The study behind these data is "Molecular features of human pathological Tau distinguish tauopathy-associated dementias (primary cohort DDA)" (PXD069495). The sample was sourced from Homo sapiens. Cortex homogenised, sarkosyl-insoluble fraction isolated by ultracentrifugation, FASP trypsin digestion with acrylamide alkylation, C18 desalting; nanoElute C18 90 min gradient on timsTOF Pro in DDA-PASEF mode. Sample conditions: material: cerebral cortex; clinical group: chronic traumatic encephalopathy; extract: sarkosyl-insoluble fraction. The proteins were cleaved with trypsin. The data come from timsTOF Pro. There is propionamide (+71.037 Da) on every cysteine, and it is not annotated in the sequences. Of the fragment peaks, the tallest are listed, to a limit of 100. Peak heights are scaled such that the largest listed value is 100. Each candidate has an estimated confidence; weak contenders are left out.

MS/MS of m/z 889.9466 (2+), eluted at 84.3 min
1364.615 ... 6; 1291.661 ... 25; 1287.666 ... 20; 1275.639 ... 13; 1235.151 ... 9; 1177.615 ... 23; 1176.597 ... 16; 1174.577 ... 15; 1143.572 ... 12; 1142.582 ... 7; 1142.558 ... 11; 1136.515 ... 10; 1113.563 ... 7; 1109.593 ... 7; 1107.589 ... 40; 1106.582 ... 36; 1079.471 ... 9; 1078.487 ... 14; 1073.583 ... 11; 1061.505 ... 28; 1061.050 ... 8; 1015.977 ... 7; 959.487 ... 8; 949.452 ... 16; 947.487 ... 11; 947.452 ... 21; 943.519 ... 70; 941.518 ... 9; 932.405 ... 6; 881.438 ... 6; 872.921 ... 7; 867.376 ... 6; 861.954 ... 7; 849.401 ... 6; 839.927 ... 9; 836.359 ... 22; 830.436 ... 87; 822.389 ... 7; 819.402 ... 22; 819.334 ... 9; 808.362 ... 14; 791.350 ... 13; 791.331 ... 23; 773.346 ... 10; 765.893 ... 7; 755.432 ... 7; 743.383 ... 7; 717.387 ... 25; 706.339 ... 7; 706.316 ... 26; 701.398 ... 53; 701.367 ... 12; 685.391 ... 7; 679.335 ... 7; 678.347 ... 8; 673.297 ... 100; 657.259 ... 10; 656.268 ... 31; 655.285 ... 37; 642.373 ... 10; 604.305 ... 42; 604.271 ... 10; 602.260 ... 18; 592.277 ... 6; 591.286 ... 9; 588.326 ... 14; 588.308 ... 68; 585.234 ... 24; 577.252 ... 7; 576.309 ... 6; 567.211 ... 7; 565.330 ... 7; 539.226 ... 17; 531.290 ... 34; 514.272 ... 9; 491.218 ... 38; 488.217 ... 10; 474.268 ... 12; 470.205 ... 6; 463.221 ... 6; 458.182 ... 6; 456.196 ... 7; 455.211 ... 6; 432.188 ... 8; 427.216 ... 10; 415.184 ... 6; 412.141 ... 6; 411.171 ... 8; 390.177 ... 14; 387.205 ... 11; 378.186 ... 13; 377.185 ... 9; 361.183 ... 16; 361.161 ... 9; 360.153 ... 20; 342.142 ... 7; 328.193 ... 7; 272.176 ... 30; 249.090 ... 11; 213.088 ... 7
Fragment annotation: none made
Candidate: not identified
Precursor neutral mass: 1777.879 Da